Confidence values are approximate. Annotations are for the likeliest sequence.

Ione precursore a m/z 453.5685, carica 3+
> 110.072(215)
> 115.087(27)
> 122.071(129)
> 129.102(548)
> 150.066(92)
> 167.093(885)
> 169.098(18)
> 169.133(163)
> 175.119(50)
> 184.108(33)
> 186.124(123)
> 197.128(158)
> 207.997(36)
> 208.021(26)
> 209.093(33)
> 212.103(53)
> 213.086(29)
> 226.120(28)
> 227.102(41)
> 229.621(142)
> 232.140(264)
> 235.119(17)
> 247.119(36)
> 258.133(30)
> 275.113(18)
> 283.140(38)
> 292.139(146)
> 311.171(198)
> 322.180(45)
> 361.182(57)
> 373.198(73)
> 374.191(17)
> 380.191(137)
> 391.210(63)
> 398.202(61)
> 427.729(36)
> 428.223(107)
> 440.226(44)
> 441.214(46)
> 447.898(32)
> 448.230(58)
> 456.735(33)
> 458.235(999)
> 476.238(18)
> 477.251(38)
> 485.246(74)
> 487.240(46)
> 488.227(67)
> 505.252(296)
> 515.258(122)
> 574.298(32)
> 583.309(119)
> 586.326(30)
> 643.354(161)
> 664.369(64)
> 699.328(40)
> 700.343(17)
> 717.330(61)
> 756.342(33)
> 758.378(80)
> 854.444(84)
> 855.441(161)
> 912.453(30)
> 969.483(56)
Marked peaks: y4 458.235, a1 167.093, b4 505.252, y2 232.140, imm. H 110.072, internal PVN 311.171, internal PV-CO 169.133, y6 643.354, internal PV 197.128, b2 292.139, y4 2+ 229.621, internal GK 186.124, y8 854.444, b3-H2O 373.198, b4-NH3 488.227, b3 391.210, y3 361.182, internal NP 212.103, y1 175.119, b4-H2O 487.240, y4-NH3 441.214, y6 2+ 322.180, y4-H2O 440.226, internal PE 227.102, b6-NH3 699.328, y8 2+ 427.729, b7-NH3 756.342, internal PE-H2O 209.093, internal NP-CO 184.108, prec-NH3 3+ 447.898, y11-NH3 2+ 574.298, y5 586.326, y9-NH3 2+ 476.238
Leading candidate: H[Carbamidomethyl]PVNPNGKPEGR, probability 55% / [Carbamidomethyl]-HPVNPNGKPEGR, probability 15%
The site of the modification is ambiguous.
Measured neutral mass: 1357.684 Da

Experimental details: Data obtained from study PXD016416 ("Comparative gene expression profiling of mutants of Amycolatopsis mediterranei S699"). Biological source: Amycolatopsis mediterranei S699. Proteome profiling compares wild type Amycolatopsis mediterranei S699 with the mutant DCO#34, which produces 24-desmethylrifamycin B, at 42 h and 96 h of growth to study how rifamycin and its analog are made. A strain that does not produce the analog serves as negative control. The proteins had been digested by trypsin. Acquisition was done on Q Exactive.